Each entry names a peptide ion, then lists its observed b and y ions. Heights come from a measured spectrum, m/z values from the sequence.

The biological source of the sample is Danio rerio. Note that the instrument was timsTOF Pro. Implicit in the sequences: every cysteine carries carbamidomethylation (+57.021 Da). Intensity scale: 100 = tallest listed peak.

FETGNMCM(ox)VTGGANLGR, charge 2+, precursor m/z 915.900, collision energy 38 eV
232.140 45 y2
277.118 58 b2
345.224 54 y3
378.166 53 b3
459.267 11 y4
530.305 28 y5
549.230 56 b5
587.326 42 y6
644.347 100 y7
680.271 10 b6
745.395 63 y8
844.464 24 y9
987.337 22 b8
991.499 23 y10
1086.405 35 b9
1151.530 11 y11
1187.453 10 b10

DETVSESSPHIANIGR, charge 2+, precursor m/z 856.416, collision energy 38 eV
232.140 26 y2
245.077 21 b2
345.224 26 y3
346.124 45 b3
445.193 45 b4
459.267 38 y4
530.305 100 y5
532.225 50 b5
643.389 40 y6
661.268 25 b6
748.300 51 b7
780.448 44 y7
877.500 73 y8
964.532 20 y9
1051.564 54 y10
1069.443 18 b10
1180.607 20 y11
1182.527 38 b11
1253.564 8 b12
1267.639 19 y12
1480.691 8 b14

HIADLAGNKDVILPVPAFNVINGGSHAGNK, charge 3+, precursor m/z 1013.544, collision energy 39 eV
251.150 10 b2
318.177 55 y3
322.187 9 b3
389.214 34 y4
437.214 20 b4
550.298 50 b5
567.799 54 b11^2+
613.305 33 y6
621.336 49 b6
624.341 51 b12^2+
678.357 19 b7
680.883 42 b13^2+
727.348 100 y8
729.409 8 b14^2+
741.876 31 y15^2+
778.943 19 b15^2+
792.400 20 b8
839.937 56 y17^2+
862.988 31 b17^2+
936.523 40 b18^2+
953.021 18 y19^2+
993.544 22 b19^2+
1043.078 97 b20^2+
1060.068 60 y21^2+
1099.620 12 b21^2+

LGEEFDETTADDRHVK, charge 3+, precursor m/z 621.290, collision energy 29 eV
246.181 32 y2
300.155 28 b3
327.688 54 y5^2+
429.198 39 b4
521.767 73 y9^2+
539.341 44 y4
576.266 31 b5
586.289 8 y10^2+
643.802 48 y11^2+
654.368 54 y5
691.293 18 b6
717.336 63 y12^2+
769.395 17 y6
781.858 100 y13^2+
840.432 9 y7
846.379 54 y14^2+
874.890 49 y15^2+
941.480 22 y8
1042.528 8 y9
1171.570 20 y10
1286.597 17 y11

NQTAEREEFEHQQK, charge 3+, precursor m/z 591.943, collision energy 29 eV
202.119 40 y3^2+
243.109 41 b2
270.648 78 y4^2+
344.156 53 b3
403.230 52 y3
408.704 86 y6^2+
479.715 12 b8^2+
537.746 62 y8^2+
540.289 89 y4
544.236 51 b5
615.797 24 y9^2+
669.331 42 y5
680.318 72 y10^2+
686.300 54 b11^2+
700.337 11 b6
715.837 44 y11^2+
750.329 45 b12^2+
766.360 100 y12^2+
814.358 52 b13^2+
816.400 16 y6
829.380 12 b7
830.390 61 y13^2+
945.442 52 y7
958.422 13 b8
1234.533 12 b10

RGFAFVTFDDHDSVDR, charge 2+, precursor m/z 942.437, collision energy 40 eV
476.246 70 y4
591.273 31 y5
728.332 100 y6
843.359 72 y7
1041.515 43 b9
1156.542 16 b10

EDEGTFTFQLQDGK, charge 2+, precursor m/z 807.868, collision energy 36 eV
319.161 76 y3
374.119 54 b3
447.220 38 y4
532.189 48 b5
560.304 100 y5
679.257 12 b6
688.362 28 y6
780.305 47 b7
835.431 48 y7
936.479 54 y8
1055.432 26 b9
1083.547 28 y9
1241.616 38 y11
1468.623 26 b13

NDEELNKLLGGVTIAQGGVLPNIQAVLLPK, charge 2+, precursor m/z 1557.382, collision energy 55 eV
470.334 32 y4
640.439 100 y6
843.384 24 b7
956.468 17 b8
1069.552 31 b9
1092.678 15 y10
1126.574 53 b10
1361.851 15 y13

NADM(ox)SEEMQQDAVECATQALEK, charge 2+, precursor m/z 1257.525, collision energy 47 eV
276.155 35 y2
301.114 62 b3
389.239 90 y3
448.150 63 b4
460.277 83 y4
535.182 43 b5
588.335 76 y5
664.224 83 b6
689.383 41 y6
760.420 60 y7
793.267 81 b7
920.451 60 y8
924.307 35 b8
1049.493 100 y9
1052.366 14 b9
1148.562 76 y10
1180.425 17 b10
1219.599 33 y11
1295.451 14 b11
1334.626 22 y12
1366.489 33 b12
1465.557 14 b13

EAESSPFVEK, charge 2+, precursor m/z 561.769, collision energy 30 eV
276.155 18 y2
375.224 31 y3
504.194 8 b5
522.292 20 y4
619.345 93 y5
706.377 33 y6
793.409 100 y7
922.452 36 y8
993.489 21 y9

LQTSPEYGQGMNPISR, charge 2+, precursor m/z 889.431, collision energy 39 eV
242.150 31 b2
262.151 27 y2
343.198 56 b3
375.235 38 y3
430.230 77 b4
472.288 100 y4
586.331 56 y5
656.325 50 b6
717.371 12 y6
774.393 50 y7
819.388 24 b7
876.410 45 b8
902.451 11 y8
959.473 26 y9
1004.468 11 b9
1192.530 13 b11
1348.631 46 y12

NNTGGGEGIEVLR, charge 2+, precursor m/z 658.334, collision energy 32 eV
229.093 15 b2
288.203 82 y2
330.141 85 b3
387.162 59 b4
387.271 71 y3
516.314 85 y4
629.398 77 y5
630.248 18 b7
686.420 100 y6
687.269 69 b8
800.353 44 b9
815.462 38 y7
872.484 18 y8
929.505 16 y9
986.527 64 y10
1087.574 74 y11

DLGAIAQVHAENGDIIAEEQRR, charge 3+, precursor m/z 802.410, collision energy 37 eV
286.140 8 b3
357.177 78 b4
359.186 67 y5^2+
451.246 40 y7^2+
453.246 21 b9^2+
459.279 8 y3
470.261 87 b5
507.788 96 y8^2+
541.298 94 b6
588.321 8 y4
610.307 36 b12^2+
638.818 37 b13^2+
650.834 100 y11^2+
669.357 50 b7
696.331 30 b14^2+
715.355 18 y12^2+
750.874 87 y13^2+
768.425 55 b8
788.401 8 y6
809.415 31 b16^2+
819.403 64 y14^2+
868.937 48 y15^2+
901.485 36 y7
905.484 58 b9
909.455 33 b18^2+
932.967 65 y16^2+
968.485 80 y17^2+
1014.569 34 y8
1025.027 19 y18^2+
1060.546 36 y19^2+
1089.057 70 y20^2+
1116.056 8 b21^2+